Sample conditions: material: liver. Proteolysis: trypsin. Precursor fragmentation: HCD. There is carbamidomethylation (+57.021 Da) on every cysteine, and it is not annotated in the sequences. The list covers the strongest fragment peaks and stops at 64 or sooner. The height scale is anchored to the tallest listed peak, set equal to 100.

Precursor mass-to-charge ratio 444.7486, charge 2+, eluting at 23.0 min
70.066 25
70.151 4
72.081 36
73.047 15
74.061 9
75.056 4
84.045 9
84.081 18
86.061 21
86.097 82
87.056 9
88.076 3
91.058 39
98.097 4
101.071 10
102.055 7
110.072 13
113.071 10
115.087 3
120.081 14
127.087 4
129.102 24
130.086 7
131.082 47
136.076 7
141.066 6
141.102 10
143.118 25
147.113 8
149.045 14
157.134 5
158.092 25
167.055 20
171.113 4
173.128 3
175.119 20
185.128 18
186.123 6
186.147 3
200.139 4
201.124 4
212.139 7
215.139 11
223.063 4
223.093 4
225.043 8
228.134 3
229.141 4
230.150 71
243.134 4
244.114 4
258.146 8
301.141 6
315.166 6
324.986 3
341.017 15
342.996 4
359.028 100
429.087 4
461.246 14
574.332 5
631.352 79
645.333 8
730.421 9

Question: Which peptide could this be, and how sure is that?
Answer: KEGLANTR
Reliability: 0.90

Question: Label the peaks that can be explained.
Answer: 175.119 (y1); 461.246 (y4); 574.332 (y5); 631.352 (y6); 258.146 (b2); 315.166 (b3); 158.092 (y1-NH3); 230.150 (a2); 74.061 (T immonium); 84.045 (E-H2O immonium); 84.081 (K-NH3 immonium); 86.097 (L/I immonium); 87.056 (N immonium); 102.055 (E immonium)

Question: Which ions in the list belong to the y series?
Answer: y1, y4, y5 and y6.

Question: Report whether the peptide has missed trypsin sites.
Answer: missed=1; after K1.